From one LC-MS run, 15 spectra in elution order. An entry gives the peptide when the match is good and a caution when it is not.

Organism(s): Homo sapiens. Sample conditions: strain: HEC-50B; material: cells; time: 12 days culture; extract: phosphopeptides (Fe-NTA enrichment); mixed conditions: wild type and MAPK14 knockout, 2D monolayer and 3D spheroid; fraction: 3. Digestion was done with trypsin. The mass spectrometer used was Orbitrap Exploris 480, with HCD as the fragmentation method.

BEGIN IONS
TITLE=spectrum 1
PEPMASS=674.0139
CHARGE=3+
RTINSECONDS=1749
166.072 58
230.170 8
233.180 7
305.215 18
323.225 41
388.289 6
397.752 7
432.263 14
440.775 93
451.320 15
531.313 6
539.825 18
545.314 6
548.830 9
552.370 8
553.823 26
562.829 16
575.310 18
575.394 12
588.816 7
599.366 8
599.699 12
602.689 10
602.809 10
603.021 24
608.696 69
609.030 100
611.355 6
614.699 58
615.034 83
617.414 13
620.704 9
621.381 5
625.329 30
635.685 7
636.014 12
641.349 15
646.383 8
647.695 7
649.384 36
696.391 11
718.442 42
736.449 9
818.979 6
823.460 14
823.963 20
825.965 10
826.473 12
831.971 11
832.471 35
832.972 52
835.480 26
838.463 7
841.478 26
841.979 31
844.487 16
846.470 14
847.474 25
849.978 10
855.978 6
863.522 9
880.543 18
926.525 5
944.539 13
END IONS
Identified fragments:
* 305.215 = intact tag
* 397.752 = b4-NH3 2+
* 440.775 = b5-H3PO4 2+
* 451.320 = y1
* 552.370 = y2
* 553.823 = b7-H3PO4 2+
* 602.809 = b7 2+
* 617.414 = b2
* 621.381 = y3-H3PO4
* 641.349 = prec-H3PO4 3+
* 718.442 = y4-H3PO4
* 847.474 = y5-H3PO4
* 880.543 = b5-H3PO4
* 944.539 = y6-H3PO4
Peptide: (+304.21)-RRPPS(+79.97)PEPS(+79.97)TK(+304.21)
ID confidence: probable

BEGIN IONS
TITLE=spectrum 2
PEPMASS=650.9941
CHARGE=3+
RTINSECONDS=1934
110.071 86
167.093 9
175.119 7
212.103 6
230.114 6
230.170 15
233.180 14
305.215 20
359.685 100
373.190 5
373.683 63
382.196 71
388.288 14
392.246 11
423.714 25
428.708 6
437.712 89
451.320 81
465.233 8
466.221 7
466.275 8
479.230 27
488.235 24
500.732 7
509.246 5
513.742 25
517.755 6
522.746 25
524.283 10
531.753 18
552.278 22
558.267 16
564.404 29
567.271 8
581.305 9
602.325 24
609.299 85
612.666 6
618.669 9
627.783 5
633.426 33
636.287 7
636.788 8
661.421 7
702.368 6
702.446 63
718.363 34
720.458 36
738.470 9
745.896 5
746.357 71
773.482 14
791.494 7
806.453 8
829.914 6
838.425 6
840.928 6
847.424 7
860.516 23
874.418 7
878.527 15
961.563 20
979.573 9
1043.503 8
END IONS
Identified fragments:
* 110.071 = imm H
* 212.103 = internal-QT-H2O
* 230.114 = internal-QT
* 305.215 = intact tag
* 373.683 = b4 2+
* 392.246 = b1
* 428.708 = b5-H2O 2+
* 437.712 = b5 2+
* 451.320 = y1
* 479.230 = b6-H2O 2+
* 488.235 = b6 2+
* 522.746 = b7-H2O 2+
* 524.283 = a2
* 531.753 = b7 2+
* 552.278 = b2
* 558.267 = b8-H2O 2+
* 564.404 = y2
* 567.271 = b8 2+
* 581.305 = a3
* 609.299 = b3
* 633.426 = y3-H3PO4
* 718.363 = a4
* 720.458 = y4-H3PO4
* 746.357 = b4
* 791.494 = y5-H3PO4
* 874.418 = b5
* 878.527 = y6-H3PO4
* 979.573 = y7-H3PO4
Peptide: (+304.21)-SC(+57.02)GHQTSASS(+79.97)LK(+304.21)
ID confidence: probable

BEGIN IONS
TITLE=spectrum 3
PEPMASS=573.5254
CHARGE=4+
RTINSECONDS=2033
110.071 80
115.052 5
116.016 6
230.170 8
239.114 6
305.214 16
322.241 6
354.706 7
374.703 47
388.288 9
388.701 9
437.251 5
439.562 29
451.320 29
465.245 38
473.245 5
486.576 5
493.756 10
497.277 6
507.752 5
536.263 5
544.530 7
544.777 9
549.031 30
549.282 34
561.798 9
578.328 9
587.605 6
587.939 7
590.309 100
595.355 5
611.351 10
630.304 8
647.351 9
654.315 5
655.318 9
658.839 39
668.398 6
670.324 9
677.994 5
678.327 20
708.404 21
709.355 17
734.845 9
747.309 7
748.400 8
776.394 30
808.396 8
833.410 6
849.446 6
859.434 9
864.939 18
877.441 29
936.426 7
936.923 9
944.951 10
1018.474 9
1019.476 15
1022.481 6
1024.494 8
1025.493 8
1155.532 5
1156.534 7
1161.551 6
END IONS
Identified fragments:
* 110.071 = imm H
* 239.114 = internal-TH
* 305.214 = intact tag
* 354.706 = y3 2+
* 437.251 = a1
* 439.562 = y8 3+
* 451.320 = y1
* 465.245 = b1
* 473.245 = y9 3+
* 497.277 = y5 2+
* 507.752 = b6-H3PO4 2+
* 536.263 = b7-H3PO4 2+
* 549.031 = prec-H3PO4 4+
* 549.282 = prec-H3PO4 4+ isotope
* 561.798 = y6 2+
* 578.328 = b2
* 590.309 = y7 2+
* 611.351 = y2
* 647.351 = b3-H3PO4
* 658.839 = y8 2+
* 708.404 = y3
* 776.394 = b4-H3PO4
* 808.396 = y11-H3PO4 2+
* 864.939 = y12-H3PO4 2+
* 877.441 = b5-H3PO4
Peptide: (+304.21)-C(+57.02)LS(+79.97)ETHGEREPC(+57.02)K(+304.21)
ID confidence: confident

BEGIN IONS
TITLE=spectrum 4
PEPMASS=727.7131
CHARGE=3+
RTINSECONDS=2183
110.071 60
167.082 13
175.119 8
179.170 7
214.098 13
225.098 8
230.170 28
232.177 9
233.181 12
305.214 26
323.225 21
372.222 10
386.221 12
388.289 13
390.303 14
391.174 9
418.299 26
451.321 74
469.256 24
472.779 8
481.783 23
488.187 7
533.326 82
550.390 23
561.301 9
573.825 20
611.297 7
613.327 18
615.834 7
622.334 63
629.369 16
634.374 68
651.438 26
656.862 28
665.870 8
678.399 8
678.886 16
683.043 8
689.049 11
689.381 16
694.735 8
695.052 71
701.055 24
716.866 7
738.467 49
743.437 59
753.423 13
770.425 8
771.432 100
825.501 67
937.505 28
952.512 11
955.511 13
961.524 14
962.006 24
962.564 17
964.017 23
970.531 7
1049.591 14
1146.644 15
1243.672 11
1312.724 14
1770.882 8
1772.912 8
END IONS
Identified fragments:
* 110.071 = imm H
* 225.098 = internal-SH
* 305.214 = intact tag
* 386.221 = b4 2+
* 390.303 = a1
* 418.299 = b1
* 451.321 = y1
* 469.256 = b6-H3PO4 2+
* 472.779 = y6-H2O 2+
* 481.783 = y6 2+
* 533.326 = b2
* 550.390 = y2
* 561.301 = b8-H3PO4 2+
* 573.825 = y8 2+
* 634.374 = b3
* 651.438 = y3
* 656.862 = y10-H3PO4 2+
* 695.052 = prec-H3PO4 3+
* 716.866 = b11-H3PO4 2+
* 738.467 = y4
* 743.437 = a4
* 753.423 = b4-H2O
* 771.432 = b4
* 825.501 = y5
* 937.505 = b6-H3PO4
* 962.564 = y6
* 1049.591 = y7
* 1146.644 = y8
* 1312.724 = y10-H3PO4
Peptide: (+304.21)-IDTHPS(+79.97)PSHSSTVK(+304.21)
ID confidence: confident

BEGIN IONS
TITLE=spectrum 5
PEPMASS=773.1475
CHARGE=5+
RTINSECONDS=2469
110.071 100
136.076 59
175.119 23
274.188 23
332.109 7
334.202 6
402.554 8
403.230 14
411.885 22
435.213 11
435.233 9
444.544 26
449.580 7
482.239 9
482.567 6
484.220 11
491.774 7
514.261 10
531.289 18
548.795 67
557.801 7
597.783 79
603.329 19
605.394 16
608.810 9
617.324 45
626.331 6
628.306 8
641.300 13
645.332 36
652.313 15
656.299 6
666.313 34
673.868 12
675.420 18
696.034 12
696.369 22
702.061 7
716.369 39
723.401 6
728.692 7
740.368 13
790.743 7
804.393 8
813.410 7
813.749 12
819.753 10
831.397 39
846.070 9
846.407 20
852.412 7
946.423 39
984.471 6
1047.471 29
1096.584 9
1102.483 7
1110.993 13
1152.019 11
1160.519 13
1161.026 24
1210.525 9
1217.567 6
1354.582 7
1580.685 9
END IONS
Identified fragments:
* 110.071 = imm H
* 136.076 = imm Y
* 175.119 = y1
* 274.188 = y2
* 332.109 = internal-TDD
* 334.202 = b3-H3PO4 2+
* 403.230 = y3
* 435.233 = b5-H3PO4 2+
* 444.544 = b8 3+
* 482.239 = b9 3+
* 484.220 = b5 2+
* 491.774 = b6-H3PO4 2+
* 514.261 = y4-NH3
* 531.289 = y4
* 548.795 = b7-H3PO4 2+
* 597.783 = b7 2+
* 617.324 = b8-H3PO4 2+
* 628.306 = y5-NH3
* 645.332 = y5
* 666.313 = b8 2+
* 673.868 = b9-H3PO4 2+
* 716.369 = y6
* 723.401 = b10-H3PO4 2+
* 831.397 = y7
* 852.412 = b4
* 946.423 = y8
* 1047.471 = y9
* 1096.584 = b7-H3PO4
* 1110.993 = y20-H3PO4 2+
* 1160.519 = y21-H3PO4 2+
* 1161.026 = y21-H3PO4 2+ isotope
* 1210.525 = y10
* 1354.582 = y12
* 1580.685 = y14
Peptide: (+304.21)-RHS(+79.97)SDINHLVTQGRES(+79.97)PEGSYTDDANQEVR
ID confidence: likely
Other possibilities: (+304.21)-RHSS(+79.97)DINHLVTQGRES(+79.97)PEGSYTDDANQEVR, unlikely; (+304.21)-RHS(+79.97)SDINHLVT(+79.97)QGRESPEGSYTDDANQEVR, unlikely

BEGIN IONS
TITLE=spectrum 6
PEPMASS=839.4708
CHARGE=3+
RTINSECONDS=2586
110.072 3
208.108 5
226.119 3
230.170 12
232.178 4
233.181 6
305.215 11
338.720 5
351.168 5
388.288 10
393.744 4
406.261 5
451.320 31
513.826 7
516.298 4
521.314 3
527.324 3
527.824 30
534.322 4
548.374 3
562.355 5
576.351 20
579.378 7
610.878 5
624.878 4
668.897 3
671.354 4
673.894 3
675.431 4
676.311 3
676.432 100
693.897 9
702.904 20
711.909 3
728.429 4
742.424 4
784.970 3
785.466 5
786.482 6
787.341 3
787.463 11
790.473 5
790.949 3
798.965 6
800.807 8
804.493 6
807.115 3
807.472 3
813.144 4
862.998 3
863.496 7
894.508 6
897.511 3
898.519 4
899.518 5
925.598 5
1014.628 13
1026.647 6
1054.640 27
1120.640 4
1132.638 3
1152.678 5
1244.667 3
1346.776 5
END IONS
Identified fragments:
* 226.119 = internal-QP
* 305.215 = intact tag
* 338.720 = y3 2+
* 406.261 = b1
* 451.320 = y1
* 527.824 = b4 2+
* 562.355 = y2-NH3
* 576.351 = b5 2+
* 579.378 = y2
* 624.878 = b6 2+
* 676.432 = y3
* 702.904 = b8-H3PO4 2+
* 786.482 = y4-H2O
* 787.463 = y4-NH3
* 804.493 = y4
* 925.598 = b3
* 1014.628 = y6
* 1026.647 = a4
* 1054.640 = b4
Peptide: (+304.21)-TSK(+304.21)EPPSS(+79.97)PLQPQK(+304.21)
ID confidence: probable
Other possibilities: (+304.21)-TSK(+304.21)EPPS(+79.97)SPLQPQK(+304.21), unlikely

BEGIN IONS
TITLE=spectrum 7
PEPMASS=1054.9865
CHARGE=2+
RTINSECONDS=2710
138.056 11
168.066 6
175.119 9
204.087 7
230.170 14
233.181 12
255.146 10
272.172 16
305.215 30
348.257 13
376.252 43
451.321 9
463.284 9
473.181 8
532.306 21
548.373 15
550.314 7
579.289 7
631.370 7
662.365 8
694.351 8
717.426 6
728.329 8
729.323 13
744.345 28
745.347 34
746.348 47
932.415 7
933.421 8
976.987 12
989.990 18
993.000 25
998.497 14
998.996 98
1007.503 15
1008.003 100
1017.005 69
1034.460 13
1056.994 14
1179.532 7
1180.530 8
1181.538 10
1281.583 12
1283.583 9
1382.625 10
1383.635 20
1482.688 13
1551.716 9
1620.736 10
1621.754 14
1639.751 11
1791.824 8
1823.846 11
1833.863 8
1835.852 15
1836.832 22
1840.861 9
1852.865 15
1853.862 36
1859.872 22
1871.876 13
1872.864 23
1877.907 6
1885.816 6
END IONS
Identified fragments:
* 175.119 = y1
* 255.146 = y2-NH3
* 272.172 = y2
* 305.215 = intact tag
* 348.257 = a1
* 376.252 = b1
* 463.284 = b2
* 532.306 = b3-H2O
* 550.314 = b3
* 631.370 = b4-H2O
* 744.345 = y6
Peptide: (+304.21)-ASSVT(+79.97)TFTGEPNTC(+57.02)PR
ID confidence: possible
Other possibilities: (+304.21)-ASSVTT(+79.97)FTGEPNTC(+57.02)PR, unlikely; (+304.21)-ASS(+79.97)VTTFTGEPNTC(+57.02)PR, unlikely

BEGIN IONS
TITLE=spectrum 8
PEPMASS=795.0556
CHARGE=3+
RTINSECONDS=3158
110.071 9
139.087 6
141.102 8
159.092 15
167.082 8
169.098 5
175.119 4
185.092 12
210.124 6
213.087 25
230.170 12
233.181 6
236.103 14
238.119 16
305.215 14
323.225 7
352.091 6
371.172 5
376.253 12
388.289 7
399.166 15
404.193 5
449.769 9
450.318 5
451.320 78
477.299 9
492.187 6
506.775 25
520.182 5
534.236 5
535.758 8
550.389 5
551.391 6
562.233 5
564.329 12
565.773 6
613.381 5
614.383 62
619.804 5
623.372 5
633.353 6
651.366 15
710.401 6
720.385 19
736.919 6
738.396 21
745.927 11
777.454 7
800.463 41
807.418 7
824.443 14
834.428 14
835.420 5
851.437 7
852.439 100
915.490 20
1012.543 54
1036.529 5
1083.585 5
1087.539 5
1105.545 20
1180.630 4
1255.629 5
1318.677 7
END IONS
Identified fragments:
* 141.102 = internal-PA-CO
* 159.092 = imm W
* 167.082 = internal-PS-H2O
* 169.098 = internal-PA
* 185.092 = internal-PS
* 213.087 = internal-PD
* 305.215 = intact tag
* 352.091 = internal-PSS(+79.97)
* 376.253 = b1
* 399.166 = internal-PDW
* 451.320 = y1
* 477.299 = b2
* 506.775 = y5 2+
* 520.182 = internal-PSS(+79.97)PA
* 562.233 = internal-PDWY
* 564.329 = b3
* 614.383 = y2
* 623.372 = a4
* 633.353 = b4-H2O
* 651.366 = b4
* 710.401 = a5
* 720.385 = b5-H2O
* 738.396 = b5
* 800.463 = y3
* 824.443 = a6
* 834.428 = b6-H2O
* 835.420 = b6-NH3
* 852.439 = b6
* 915.490 = y4
* 1012.543 = y5
* 1036.529 = b8
* 1083.585 = y6
* 1105.545 = b9-H3PO4
* 1180.630 = y7
Peptide: (+304.21)-ATSSSNPSS(+79.97)PAPDWYK(+304.21)
ID confidence: probable
Other possibilities: (+304.21)-ATSSSNPS(+79.97)SPAPDWYK(+304.21), unlikely

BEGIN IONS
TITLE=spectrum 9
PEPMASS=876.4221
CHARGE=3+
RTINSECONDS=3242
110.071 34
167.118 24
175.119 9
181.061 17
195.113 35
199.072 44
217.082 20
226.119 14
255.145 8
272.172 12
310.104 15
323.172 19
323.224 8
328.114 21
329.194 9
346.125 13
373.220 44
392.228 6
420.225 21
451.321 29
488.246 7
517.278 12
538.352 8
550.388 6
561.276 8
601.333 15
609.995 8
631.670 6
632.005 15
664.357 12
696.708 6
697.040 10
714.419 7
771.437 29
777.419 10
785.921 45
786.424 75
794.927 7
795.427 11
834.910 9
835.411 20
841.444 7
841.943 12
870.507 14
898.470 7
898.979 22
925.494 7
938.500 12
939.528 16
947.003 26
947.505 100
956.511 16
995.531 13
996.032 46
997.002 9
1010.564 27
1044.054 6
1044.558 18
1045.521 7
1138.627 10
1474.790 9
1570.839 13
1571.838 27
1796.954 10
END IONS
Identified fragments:
* 110.071 = imm H
* 175.119 = y1
* 199.072 = b2-H2O
* 217.082 = b2
* 255.145 = y2-NH3
* 272.172 = y2
* 323.172 = internal-PPQ
* 328.114 = b3-H2O
* 346.125 = b3
* 373.220 = y3
* 420.225 = internal-PPPQ
* 488.246 = y4
* 517.278 = internal-PPPPQ
* 561.276 = internal-PPTHQ
* 601.333 = y5
* 714.419 = y6
* 771.437 = y7
* 785.921 = y15-H3PO4 2+
* 786.424 = y15-H3PO4 2+ isotope
* 834.910 = y15 2+
* 870.507 = y8
* 898.470 = y17-H3PO4 2+
* 939.528 = y9-H3PO4
* 947.003 = y18-H3PO4 2+
* 995.531 = y19-H3PO4 2+
* 1010.564 = y10-H3PO4
* 1044.054 = y20-H3PO4 2+
* 1138.627 = y11-H3PO4
* 1570.839 = y15-H3PO4
Peptide: (+42.01)-SSEPPPPPQPPTHQAS(+79.97)VGLLDTPR
ID confidence: confident

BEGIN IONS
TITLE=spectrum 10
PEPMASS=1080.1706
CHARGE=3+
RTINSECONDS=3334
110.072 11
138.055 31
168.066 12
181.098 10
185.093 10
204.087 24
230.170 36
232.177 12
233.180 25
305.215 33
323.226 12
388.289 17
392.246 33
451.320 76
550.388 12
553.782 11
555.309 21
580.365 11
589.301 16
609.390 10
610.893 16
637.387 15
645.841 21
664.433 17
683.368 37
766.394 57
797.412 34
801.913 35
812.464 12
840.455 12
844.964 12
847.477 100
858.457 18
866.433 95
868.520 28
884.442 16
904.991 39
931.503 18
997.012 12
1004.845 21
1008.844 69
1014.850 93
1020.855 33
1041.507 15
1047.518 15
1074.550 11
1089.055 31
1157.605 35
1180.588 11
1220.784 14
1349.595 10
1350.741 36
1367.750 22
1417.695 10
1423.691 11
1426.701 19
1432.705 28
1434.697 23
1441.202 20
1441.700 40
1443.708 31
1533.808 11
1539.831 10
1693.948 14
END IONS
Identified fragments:
* 305.215 = intact tag
* 392.246 = b1
* 451.320 = y1
* 555.309 = b2
* 580.365 = y2
* 683.368 = b3
* 797.412 = b4
* 847.477 = y12 2+
* 866.433 = b5-H3PO4
* 904.991 = y13 2+
* 931.503 = y5
* 997.012 = y15-H3PO4 2+
* 1047.518 = prec-H3PO4 3+
* 1089.055 = y17-H3PO4 2+
* 1157.605 = y7
* 1367.750 = y9
* 1693.948 = y12
Peptide: (+304.21)-SYQNS(+79.97)PSS(+79.97)DDGIRPLPEYSTEK(+304.21)
ID confidence: possible
Other possibilities: (+304.21)-SYQNSPS(+79.97)S(+79.97)DDGIRPLPEYSTEK(+304.21), unlikely; (+304.21)-SYQNS(+79.97)PS(+79.97)SDDGIRPLPEYSTEK(+304.21), unlikely

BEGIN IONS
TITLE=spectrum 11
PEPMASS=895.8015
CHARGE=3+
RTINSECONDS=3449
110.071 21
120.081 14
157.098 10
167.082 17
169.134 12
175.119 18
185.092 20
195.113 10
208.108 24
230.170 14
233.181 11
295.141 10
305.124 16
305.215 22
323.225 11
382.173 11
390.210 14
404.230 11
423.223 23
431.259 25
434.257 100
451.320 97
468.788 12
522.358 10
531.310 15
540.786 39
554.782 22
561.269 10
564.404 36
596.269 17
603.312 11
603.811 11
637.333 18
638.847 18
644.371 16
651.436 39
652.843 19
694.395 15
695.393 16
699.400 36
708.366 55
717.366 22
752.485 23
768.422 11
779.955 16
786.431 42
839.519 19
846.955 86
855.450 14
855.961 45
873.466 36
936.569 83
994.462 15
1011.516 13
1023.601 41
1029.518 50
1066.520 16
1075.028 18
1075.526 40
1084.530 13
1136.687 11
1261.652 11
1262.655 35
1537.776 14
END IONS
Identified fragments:
* 157.098 = internal-SP-CO
* 167.082 = internal-SP-H2O
* 185.092 = internal-SP
* 195.113 = internal-PP
* 305.215 = intact tag
* 423.223 = internal-PPVE
* 434.257 = b1
* 451.320 = y1
* 468.788 = y6 2+
* 531.310 = b2
* 564.404 = y2
* 651.436 = y3
* 699.400 = b4
* 752.485 = y4
* 768.422 = b5-H2O
* 779.955 = y12 2+
* 786.431 = b5
* 839.519 = y5
* 855.450 = b6-H2O
* 873.466 = b6
* 936.569 = y6
* 1023.601 = y7
* 1029.518 = y17 2+
* 1136.687 = y8
Peptide: (+304.21)-EPPASSSS(+79.97)PPVEISPSTSLK(+304.21)
ID confidence: probable
Other possibilities: (+304.21)-EPPASSS(+79.97)SPPVEISPSTSLK(+304.21), unlikely

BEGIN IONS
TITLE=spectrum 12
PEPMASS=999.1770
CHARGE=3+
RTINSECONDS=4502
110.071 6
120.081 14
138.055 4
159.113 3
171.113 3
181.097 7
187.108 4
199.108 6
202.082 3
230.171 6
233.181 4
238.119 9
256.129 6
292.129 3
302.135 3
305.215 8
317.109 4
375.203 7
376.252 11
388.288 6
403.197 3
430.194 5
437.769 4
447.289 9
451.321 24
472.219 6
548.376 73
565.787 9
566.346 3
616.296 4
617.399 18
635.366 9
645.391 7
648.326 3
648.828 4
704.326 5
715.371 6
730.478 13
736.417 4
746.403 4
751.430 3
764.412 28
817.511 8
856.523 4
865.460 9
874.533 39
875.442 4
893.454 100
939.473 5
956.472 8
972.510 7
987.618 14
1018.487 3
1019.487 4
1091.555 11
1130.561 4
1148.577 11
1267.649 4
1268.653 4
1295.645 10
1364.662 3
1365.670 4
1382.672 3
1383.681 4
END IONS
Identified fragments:
* 120.081 = imm F
* 159.113 = internal-SV-CO
* 171.113 = internal-LG
* 181.097 = internal-PT-H2O
* 187.108 = internal-SV
* 199.108 = internal-PT
* 202.082 = internal-SN
* 238.119 = internal-PTG-H2O
* 256.129 = internal-PTG
* 292.129 = internal-GFS
* 302.135 = internal-SVD
* 305.215 = intact tag
* 317.109 = internal-DSN
* 376.252 = b1
* 403.197 = internal-PTGF
* 430.194 = internal-DSNL
* 437.769 = y6-H3PO4 2+
* 447.289 = b2
* 451.321 = y1
* 548.376 = y2
* 617.399 = y3-H3PO4
* 635.366 = b4
* 715.371 = y3
* 730.478 = y4-H3PO4
* 736.417 = a5
* 746.403 = b5-H2O
* 764.412 = b5
* 817.511 = y5-H3PO4
* 865.460 = a6
* 874.533 = y6-H3PO4
* 875.442 = b6-H2O
* 893.454 = b6
* 972.510 = y6
* 987.618 = y7-H3PO4
* 1091.555 = b8
* 1130.561 = b9-H2O
* 1148.577 = b9
* 1267.649 = a10
* 1268.653 = a10 isotope
* 1295.645 = b10
* 1364.662 = b11-H2O
* 1365.670 = b11-H2O isotope
* 1382.672 = b11
* 1383.681 = b11 isotope
Peptide: (+304.21)-AATSEEPTGFSVDSNLLGSLS(+79.97)PK(+304.21)
ID confidence: confident

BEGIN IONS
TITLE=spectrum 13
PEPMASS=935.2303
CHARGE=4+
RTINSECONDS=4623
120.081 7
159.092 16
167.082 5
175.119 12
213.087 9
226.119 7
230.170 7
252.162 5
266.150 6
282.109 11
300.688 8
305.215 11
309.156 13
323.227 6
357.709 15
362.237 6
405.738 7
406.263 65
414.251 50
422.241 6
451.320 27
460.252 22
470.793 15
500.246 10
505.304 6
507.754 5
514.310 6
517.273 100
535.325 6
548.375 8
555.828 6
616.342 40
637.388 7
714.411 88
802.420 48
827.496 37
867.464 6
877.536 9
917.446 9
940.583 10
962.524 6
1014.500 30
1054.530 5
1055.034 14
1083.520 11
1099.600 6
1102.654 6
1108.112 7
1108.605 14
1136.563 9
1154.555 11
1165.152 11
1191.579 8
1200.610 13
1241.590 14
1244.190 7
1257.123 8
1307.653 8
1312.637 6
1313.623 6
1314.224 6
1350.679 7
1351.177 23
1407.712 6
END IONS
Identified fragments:
* 159.092 = imm W
* 175.119 = y1
* 213.087 = internal-PD
* 305.215 = intact tag
* 309.156 = internal-PPN
* 406.263 = b1
* 422.241 = internal-PPNL
* 460.252 = y4
* 500.246 = y5-NH3
* 507.754 = y9 2+
* 517.273 = y5
* 535.325 = internal-PPNLL
* 616.342 = y6
* 714.411 = b4
* 802.420 = y7
* 827.496 = b5
* 917.446 = y8
* 940.583 = b6
* 1014.500 = y9
* 1054.530 = y21-H3PO4 2+
* 1083.520 = y10-H3PO4
* 1099.600 = b18-NH3 2+
* 1108.112 = b18 2+
* 1108.605 = b18 2+ isotope
* 1154.555 = y11-H3PO4
* 1241.590 = y12-H3PO4
* 1312.637 = y13-H3PO4
* 1350.679 = y26-H3PO4 2+
Peptide: (+304.21)-TPPNLLSTLQYPRPSSGTLASAS(+79.97)PDWVGPSTR
ID confidence: confident

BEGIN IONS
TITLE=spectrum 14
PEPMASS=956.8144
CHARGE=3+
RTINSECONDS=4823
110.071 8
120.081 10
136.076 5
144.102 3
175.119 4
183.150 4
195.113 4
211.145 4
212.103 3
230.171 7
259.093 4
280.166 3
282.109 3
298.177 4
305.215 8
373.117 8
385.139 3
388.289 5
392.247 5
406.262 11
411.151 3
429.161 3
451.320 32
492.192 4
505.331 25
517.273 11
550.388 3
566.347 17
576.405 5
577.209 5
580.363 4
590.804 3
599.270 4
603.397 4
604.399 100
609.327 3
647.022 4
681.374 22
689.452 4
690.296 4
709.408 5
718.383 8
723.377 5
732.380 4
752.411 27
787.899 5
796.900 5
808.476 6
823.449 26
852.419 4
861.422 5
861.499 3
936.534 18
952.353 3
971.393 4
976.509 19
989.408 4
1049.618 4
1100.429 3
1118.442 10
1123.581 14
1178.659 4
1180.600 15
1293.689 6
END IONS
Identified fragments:
* 120.081 = imm F
* 259.093 = internal-EE
* 305.215 = intact tag
* 373.117 = internal-PC(+57.02)D
* 406.262 = b1
* 451.320 = y1
* 505.331 = b2
* 566.347 = y2
* 576.405 = a3
* 577.209 = internal-PC(+57.02)DFG
* 604.399 = b3
* 681.374 = y3
* 690.296 = internal-PC(+57.02)DFGL
* 752.411 = y4
* 823.449 = y5
* 936.534 = y6
* 976.509 = b6
* 1049.618 = y7
* 1123.581 = b7
* 1178.659 = y8
* 1180.600 = b8
* 1293.689 = b9
Peptide: (+304.21)-TVVPC(+57.02)DFGLS(+79.97)TEEILAADDK(+304.21)
ID confidence: likely
Other possibilities: (+304.21)-TVVPC(+57.02)DFGLST(+79.97)EEILAADDK(+304.21), unlikely

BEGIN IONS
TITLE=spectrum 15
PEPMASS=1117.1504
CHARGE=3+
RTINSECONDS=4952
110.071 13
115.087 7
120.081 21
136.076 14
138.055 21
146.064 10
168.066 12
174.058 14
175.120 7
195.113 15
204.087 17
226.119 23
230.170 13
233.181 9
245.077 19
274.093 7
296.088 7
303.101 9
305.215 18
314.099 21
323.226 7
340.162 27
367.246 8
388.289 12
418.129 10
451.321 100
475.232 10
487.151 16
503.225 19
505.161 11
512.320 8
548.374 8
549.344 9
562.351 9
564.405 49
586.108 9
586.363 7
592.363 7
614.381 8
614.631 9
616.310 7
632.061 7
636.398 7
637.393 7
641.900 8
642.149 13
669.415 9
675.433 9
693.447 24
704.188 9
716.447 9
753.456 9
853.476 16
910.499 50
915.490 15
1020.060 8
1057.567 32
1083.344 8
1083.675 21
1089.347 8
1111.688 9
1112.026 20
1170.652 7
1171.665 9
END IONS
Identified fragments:
* 120.081 = imm F
* 136.076 = imm Y
* 146.064 = a1
* 174.058 = b1
* 226.119 = internal-PQ
* 245.077 = internal-ED
* 303.101 = b2
* 305.215 = intact tag
* 340.162 = internal-PQN
* 367.246 = internal-PLR
* 418.129 = b3
* 451.321 = y1
* 487.151 = b4-H2O
* 503.225 = internal-PQNY
* 505.161 = b4
* 564.405 = y2
* 616.310 = internal-PQNYL
* 675.433 = y3-H2O
* 693.447 = y3
* 853.476 = y4
* 910.499 = y5
* 1020.060 = y14 2+
* 1057.567 = y6
* 1170.652 = y7
* 1171.665 = y7 isotope
Peptide: (+42.01)-MEDSMDMDM(+15.99)S(+79.97)PLRPQNYLFGC(+57.02)ELK(+304.21)
ID confidence: possible
Other possibilities: (+42.01)-MEDSMDM(+15.99)DMS(+79.97)PLRPQNYLFGC(+57.02)ELK(+304.21), possible; (+42.01)-MEDSM(+15.99)DMDMS(+79.97)PLRPQNYLFGC(+57.02)ELK(+304.21), unlikely